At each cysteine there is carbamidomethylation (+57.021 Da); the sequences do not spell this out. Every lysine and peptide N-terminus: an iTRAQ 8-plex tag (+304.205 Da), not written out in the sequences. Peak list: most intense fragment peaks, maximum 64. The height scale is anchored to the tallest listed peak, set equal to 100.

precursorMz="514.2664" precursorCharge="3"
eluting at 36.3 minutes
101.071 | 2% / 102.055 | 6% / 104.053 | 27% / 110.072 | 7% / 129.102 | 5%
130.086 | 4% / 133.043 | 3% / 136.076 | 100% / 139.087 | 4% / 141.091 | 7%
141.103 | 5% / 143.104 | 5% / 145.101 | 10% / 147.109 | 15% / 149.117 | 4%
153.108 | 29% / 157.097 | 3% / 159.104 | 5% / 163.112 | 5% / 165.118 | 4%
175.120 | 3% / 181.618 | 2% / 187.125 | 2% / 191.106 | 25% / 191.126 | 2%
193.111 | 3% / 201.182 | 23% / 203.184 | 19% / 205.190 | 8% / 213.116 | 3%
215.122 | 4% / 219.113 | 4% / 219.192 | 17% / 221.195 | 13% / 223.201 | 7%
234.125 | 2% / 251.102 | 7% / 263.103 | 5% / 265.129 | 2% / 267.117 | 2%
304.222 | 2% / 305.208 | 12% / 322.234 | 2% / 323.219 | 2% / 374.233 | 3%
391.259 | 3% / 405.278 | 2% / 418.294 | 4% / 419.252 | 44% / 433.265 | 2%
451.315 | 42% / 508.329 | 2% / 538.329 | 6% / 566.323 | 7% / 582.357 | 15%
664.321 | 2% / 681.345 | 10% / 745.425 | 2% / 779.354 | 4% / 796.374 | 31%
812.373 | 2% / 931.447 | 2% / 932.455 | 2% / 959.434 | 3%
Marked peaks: 451.315 y1 +K, 582.357 y2 +M, 745.425 y3 +Y, 419.252 b1 +N, 566.323 b2 +F, 681.345 b3 +D, 796.374 b4 +D, 959.434 b5 +Y, 664.321 b3-NH3, 779.354 b4-NH3, 391.259 a1, 538.329 a2, 263.103 internal FD, 104.053 M immonium, 136.076 Y immonium, 305.208 tag ion
What it could be:
1) NFDDYMK, probability 0.98
Mods: only the fixed ones; Molecular formula: C55[13C]14H105N15[15N]2O20S; Theoretical neutral mass: 1539.7853 Da; Neutral mass: 1539.777 Da; Order not shown by the fragments: none

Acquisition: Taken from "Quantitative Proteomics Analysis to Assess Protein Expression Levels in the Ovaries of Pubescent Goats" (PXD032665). Taxonomy: Capra hircus. The sample: strain: Anhui white goat; material: ovary; itraq mix: prepubertal and pubertal ovaries. For digestion, trypsin was used. The instrument was Q Exactive HF.